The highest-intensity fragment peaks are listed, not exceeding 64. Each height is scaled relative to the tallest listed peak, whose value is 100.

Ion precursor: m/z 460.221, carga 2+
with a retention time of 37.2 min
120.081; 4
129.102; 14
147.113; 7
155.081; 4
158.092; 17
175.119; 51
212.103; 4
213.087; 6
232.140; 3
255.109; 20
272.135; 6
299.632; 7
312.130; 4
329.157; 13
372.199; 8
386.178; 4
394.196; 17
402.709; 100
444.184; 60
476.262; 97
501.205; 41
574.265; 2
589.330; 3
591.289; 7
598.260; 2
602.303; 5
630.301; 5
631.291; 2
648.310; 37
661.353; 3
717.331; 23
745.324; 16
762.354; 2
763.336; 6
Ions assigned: 175.12 = y1 +R, 476.26 = y4 +GPF, 591.29 = y5 +D, 648.31 = y6 +G, 402.71 = y7^2+ +R, 272.14 = b2 +DR, 329.16 = b3 +G, 444.18 = b4 +D, 501.21 = b5 +G, 598.26 = b6 +P, 299.63 = b6^2+, 745.32 = b7 +F, 158.09 = y1-NH3, 574.27 = y5-NH3, 630.30 = y6-H2O, 394.20 = y7-NH3^2+, 255.11 = b2-NH3, 312.13 = b3-NH3, 717.33 = a7, 155.08 = internal GP, 386.18 = internal RGDG, 120.08 = Imm-F
Ranked matches: {"DRGDGPFR": 0.99}
PTMs: none | Molecular formula: C38H58N14O13 | Calculated mass: 918.4308 Da | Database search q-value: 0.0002 | Species: Homo sapiens

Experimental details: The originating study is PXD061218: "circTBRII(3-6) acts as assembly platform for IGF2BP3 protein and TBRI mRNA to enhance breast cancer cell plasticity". Source species: Homo sapiens. Conditions of this sample: strain: MDA-MB-231; material: cell lysate; extract: RNA pull-down with biotinylated antisense probe, on-bead tryptic digest. Cleavage enzyme: trypsin. Mass spectrometer Orbitrap Exploris 480, fragmentation HCD.